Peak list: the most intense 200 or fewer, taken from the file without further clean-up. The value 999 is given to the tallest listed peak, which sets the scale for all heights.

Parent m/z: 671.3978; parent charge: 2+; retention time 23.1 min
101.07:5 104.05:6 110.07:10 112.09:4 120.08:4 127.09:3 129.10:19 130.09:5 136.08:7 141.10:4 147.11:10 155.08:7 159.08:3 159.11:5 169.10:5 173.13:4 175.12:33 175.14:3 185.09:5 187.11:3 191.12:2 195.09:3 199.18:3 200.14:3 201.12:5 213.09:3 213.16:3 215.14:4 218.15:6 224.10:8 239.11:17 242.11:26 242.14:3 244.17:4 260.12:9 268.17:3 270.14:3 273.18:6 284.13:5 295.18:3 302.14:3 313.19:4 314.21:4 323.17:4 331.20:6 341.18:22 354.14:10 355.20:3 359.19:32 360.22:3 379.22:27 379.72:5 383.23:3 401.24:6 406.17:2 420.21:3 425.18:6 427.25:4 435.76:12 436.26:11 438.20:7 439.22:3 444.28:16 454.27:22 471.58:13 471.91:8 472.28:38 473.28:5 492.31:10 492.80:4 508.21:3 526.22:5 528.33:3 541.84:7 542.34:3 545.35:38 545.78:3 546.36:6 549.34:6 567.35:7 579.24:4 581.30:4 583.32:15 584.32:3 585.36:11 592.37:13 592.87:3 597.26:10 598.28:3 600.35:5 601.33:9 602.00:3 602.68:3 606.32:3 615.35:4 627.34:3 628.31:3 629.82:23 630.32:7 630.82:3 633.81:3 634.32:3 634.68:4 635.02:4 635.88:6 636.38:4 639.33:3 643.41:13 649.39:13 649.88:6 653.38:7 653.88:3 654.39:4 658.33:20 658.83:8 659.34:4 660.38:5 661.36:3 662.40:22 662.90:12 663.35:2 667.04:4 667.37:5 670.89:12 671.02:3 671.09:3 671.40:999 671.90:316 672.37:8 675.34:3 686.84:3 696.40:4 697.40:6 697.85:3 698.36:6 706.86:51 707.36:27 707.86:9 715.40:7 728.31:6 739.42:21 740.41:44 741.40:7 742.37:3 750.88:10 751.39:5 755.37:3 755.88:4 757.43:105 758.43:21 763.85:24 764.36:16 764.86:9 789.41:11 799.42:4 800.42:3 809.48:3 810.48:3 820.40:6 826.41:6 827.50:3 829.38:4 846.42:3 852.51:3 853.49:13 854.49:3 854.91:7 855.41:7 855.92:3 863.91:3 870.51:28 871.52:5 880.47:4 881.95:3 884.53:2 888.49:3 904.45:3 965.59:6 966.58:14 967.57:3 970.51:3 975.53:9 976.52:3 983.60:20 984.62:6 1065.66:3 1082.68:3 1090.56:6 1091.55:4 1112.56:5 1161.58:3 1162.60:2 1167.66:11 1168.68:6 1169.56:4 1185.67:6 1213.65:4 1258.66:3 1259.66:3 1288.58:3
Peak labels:
  175.12 y1
  545.35 y4
  660.38 y5
  757.43 y6
  379.22 y6 2+
  870.51 y7
  435.76 y7 2+
  983.60 y8
  492.31 y8 2+
  541.84 y9 2+
  592.37 y10 2+
  635.88 y11 2+
  159.08 b2
  260.12 b3
  359.19 b4
  472.28 b5
  585.36 b6
  1167.66 b11
  528.33 y4-NH3
  739.42 y6-H2O
  740.41 y6-NH3
  852.51 y7-H2O
  853.49 y7-NH3
  427.25 y7-NH3 2+
  965.59 y8-H2O
  966.58 y8-NH3
  242.11 b3-H2O
  341.18 b4-H2O
  454.27 b5-H2O
  567.35 b6-H2O
  331.20 a4
  444.28 a5
  662.40 p-H2O 2+
  671.40 p 2+
  173.13 int. TV-CO
  185.09 int. PD-CO
  201.12 int. TV
  213.09 int. PD
  213.16 int. VL
  215.14 int. TI
  314.21 int. TVL
  401.24 int. STVL
  583.32 int. PDTIR
  112.09 Imm-R-NH3
  379.72 y6 2+ M+1
  436.26 y7 2+ M+1
  473.28 b5 M+1
  542.34 y9 2+ M+1
  546.36 y4 M+1
  584.32 int. PDTIR M+1
  592.87 y10 2+ M+1
  636.38 y11 2+ M+1
  662.90 p-H2O 2+ M+1
  671.90 p 2+ M+1
  741.40 y6-NH3 M+1
  758.43 y6 M+1
  854.49 y7-NH3 M+1
  871.52 y7 M+1
Possible sequences:
- ASTVLIPDTIRR (prob. 0.99)
Modified residues: none
Share of listed intensity explained: 71%
Bond coverage: 9 of 11
From protein: Endonuclease/exonuclease/phosphatase domain-containing protein (Amuc_1226, B2URG6)
Protein's organism: Akkermansia muciniphila

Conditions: Source species: Akkermansia muciniphila ATCC BAA-835. The sample: strain: MucT (ATCC BAA-835); material: cells; medium: basal medium; treatment: vehicle control; time: 12 h. Peptides were generated by digestion with trypsin. Instrument: Orbitrap Exploris 480; fragmentation: HCD.